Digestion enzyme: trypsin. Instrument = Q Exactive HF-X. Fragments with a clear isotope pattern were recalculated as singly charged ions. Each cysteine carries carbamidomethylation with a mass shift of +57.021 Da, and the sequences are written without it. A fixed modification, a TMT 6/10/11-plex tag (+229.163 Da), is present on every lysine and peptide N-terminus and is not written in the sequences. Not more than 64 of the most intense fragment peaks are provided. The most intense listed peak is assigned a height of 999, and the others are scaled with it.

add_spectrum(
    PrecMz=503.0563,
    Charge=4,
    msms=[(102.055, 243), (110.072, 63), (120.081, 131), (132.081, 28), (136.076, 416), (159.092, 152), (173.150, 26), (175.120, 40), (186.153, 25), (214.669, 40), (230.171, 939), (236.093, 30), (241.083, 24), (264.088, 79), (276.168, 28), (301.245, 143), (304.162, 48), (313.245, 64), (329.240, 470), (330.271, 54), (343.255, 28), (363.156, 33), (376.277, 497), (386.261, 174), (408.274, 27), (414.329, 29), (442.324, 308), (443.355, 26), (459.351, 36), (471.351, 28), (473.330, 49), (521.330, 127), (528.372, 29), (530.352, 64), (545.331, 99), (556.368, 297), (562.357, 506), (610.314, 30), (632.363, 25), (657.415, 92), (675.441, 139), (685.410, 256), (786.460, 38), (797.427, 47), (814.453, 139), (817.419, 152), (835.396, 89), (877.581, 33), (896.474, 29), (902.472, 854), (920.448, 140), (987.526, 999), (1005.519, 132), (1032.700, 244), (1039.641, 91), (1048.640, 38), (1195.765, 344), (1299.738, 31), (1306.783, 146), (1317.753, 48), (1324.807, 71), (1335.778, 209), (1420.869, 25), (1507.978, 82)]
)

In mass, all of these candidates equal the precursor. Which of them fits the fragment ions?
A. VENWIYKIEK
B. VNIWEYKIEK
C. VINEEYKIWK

Answer: C

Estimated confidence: very high
Fragment ions: 376.277 is y1; 562.357 is y2; 675.441 is y3; 1032.700 is y4; 1195.765 is y5; 1324.807 is y6; 329.240 is b1; 442.324 is b2; 556.368 is b3; 685.410 is b4; 814.453 is b5; 545.331 is y2-NH3; 797.427 is b5-NH3; 1317.753 is b7-NH3; 301.245 is a1; 414.329 is a2; 528.372 is a3; 657.415 is a4; 786.460 is a5; 443.355 is KI-CO internal; 471.351 is KI internal; 521.330 is YK internal; 102.055 is Imm-E; 136.076 is Imm-Y; 159.092 is Imm-W; 230.171 is tag ion